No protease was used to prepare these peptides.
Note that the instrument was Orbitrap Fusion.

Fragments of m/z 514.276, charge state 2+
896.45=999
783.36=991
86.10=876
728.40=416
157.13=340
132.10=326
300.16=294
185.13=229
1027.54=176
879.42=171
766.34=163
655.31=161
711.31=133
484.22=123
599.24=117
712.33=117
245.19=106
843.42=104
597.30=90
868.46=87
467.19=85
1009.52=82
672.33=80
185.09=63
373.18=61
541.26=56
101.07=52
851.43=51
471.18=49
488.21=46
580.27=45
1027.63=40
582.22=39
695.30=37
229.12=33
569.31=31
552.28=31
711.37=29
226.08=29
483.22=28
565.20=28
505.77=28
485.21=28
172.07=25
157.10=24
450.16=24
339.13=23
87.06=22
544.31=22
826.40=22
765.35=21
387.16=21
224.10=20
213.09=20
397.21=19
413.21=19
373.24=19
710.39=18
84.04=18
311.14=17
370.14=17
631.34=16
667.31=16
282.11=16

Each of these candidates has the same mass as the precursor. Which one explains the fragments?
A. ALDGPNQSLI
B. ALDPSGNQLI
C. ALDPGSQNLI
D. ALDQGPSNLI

(B)

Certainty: confident
Peak identities:
- 86.10: immonium L/I
- 87.06: immonium N
- 101.07: immonium Q
- 132.10: y1+
- 157.10: PS-CO internal
- 157.13: a2+
- 172.07: GN internal
- 185.09: PS internal
- 185.13: b2+
- 213.09: DP internal
- 229.12: LD internal
- 245.19: y2+
- 300.16: b3+
- 373.24: y3+
- 387.16: SGNQ internal
- 397.21: b4+
- 413.21: GNQL internal
- 484.22: PSGNQ internal
- 505.77: prec-NH3++
- 541.26: b6+
- 544.31: y5+
- 597.30: PSGNQL internal
- 631.34: y6+
- 655.31: b7+
- 710.39: y7-H2O+
- 711.37: y7-NH3+
- 728.40: y7+
- 765.35: b8-H2O+
- 766.34: b8-NH3+
- 783.36: b8+
- 826.40: y8-NH3+
- 843.42: y8+
- 868.46: a9+
- 879.42: b9-NH3+
- 896.45: b9+
- 1027.54: prec+